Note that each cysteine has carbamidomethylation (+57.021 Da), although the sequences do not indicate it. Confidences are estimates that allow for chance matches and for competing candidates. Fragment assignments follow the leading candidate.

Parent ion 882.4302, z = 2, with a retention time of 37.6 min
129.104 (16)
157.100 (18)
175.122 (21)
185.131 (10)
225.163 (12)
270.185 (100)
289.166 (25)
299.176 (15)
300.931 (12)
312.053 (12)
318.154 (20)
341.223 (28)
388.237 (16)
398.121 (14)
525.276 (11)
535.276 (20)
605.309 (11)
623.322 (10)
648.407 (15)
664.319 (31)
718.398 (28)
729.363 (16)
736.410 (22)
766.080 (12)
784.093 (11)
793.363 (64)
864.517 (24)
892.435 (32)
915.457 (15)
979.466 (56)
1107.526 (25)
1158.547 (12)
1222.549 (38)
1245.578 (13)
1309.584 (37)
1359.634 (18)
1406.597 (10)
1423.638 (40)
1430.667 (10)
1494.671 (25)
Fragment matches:
y(1)+ +R: 175.122
y(2)+ +N: 289.166
y(3)+ +V: 388.237
y(4)+ +M(+15.99): 535.276
y(5)+ +E: 664.319
y(6)+ +E: 793.363
y(7)+ +V: 892.435
y(8)+ +S: 979.466
y(9)+ +Q: 1107.526
y(10)+ +D: 1222.549
y(11)+ +S: 1309.584
y(12)+ +N: 1423.638
y(13)+ +A: 1494.671
b(2)+ +GV: 157.100
b(3)+ +I: 270.185
b(4)+ +A: 341.223
y(6)-CH4SO+: 729.363
y(12)-CH4SO+: 1359.634
y(12)-NH3+: 1406.597
y(13)-CH4SO+: 1430.667
b(6)-NH3+: 525.276
a(2)+: 129.104
internal-IA: 185.131
internal-IAN: 299.176
Best candidate: GVIANSDQSVEEM(+15.99)VNR
Confidence in the match: 99%
Formula: C70H118N22O29S; Theoretical neutral mass: 1762.8156 Da; Matched intensity: 74%; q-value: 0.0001; Protein: Carbamoyl phosphate synthase small chain (pyrAA, A0A1D2JX70); Residues: 129-144; Precursor neutral mass: 1762.846 Da; Stretches of unproven order: G1-V2

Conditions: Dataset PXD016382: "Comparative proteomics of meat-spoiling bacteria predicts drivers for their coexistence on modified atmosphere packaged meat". Conditions of this sample: material: bacterial cells; medium: meat simulation medium; time: exponential growth phase. Proteins were proteolysed with trypsin. Fragmentation by HCD; spectra measured on Q Exactive HF-X.